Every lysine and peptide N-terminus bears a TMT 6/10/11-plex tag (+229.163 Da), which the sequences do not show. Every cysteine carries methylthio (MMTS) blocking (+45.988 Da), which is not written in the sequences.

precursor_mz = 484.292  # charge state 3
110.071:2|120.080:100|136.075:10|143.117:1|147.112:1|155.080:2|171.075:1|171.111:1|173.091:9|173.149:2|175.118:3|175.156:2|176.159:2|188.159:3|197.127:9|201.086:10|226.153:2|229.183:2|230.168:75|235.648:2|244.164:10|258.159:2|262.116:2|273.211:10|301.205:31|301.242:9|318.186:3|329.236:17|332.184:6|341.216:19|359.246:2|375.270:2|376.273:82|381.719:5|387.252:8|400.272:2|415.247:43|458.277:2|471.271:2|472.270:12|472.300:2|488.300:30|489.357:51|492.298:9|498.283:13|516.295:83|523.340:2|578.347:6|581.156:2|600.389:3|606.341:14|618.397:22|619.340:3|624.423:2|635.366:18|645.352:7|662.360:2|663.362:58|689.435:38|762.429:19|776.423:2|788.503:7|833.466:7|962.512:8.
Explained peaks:
ion	m/z
y1 +K	376.273
y2 +L	489.357
y3 +E	618.397
y4 +A	689.435
y5 +V	788.503
b1 +A	301.205
b2 +N	415.247
b3 +T	516.295
b4 +F	663.362
b5 +V	762.429
b6 +A	833.466
b7 +E	962.512
y1-NH3	359.246
y3-H2O	600.389
b3-H2O	498.283
b4-H2O	645.352
a1	273.211
a2	387.252
a3	488.300
a4	635.366
int VA-CO	143.117
int VA	171.111
int AE-CO	173.091
int AE	201.086
immonium F	120.080
whole tag	230.168
Best candidate: ANTFVAELK [0.99]
PTMs: only the fixed ones; Chemical formula: C61[13C]8H113N13[15N]2O18; Theoretical neutral mass: 1449.8597 Da; Cleavages seen: 8 of 8

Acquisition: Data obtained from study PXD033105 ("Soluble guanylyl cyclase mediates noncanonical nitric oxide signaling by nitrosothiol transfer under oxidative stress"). The study covers Mus musculus and Rattus norvegicus. Proteins digested with trypsin, TMT 10-plex labelled, pooled, high-pH RP fractionated; biotinylated (formerly S-nitrosated) peptides enriched by avidin affinity; nano-LC C18 on Orbitrap, data-dependent CID MS/MS. The protein sample was treated with trypsin for digestion. Instrument of acquisition: Q Exactive HF.